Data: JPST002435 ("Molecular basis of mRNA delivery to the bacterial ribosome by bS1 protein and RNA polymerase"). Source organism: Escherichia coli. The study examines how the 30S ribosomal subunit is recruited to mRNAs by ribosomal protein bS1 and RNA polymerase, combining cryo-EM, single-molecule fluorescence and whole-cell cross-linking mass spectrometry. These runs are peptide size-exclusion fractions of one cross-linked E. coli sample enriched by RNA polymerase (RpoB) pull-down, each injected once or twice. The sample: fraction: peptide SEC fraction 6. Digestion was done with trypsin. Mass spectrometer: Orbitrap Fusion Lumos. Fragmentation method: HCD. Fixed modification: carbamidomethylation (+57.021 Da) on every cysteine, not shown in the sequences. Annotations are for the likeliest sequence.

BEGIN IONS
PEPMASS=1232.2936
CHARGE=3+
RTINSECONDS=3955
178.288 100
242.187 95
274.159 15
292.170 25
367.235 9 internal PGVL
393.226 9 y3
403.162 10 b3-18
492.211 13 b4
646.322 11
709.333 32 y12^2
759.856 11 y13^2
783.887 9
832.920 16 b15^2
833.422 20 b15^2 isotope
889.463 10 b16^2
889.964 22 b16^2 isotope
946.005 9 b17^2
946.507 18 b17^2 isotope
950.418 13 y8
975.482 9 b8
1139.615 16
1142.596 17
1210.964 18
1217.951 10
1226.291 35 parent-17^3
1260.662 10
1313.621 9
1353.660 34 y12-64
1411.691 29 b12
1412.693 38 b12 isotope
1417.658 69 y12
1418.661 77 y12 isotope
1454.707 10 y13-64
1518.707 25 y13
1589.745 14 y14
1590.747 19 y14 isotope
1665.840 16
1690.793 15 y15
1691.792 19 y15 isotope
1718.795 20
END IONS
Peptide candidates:
1) EYQAIEQLAEHVPGVLLLTATPEQLGM(ox)ESHFAR picked at isotope +1	0.60
Measured neutral mass: 3693.859 Da (M+1 peak)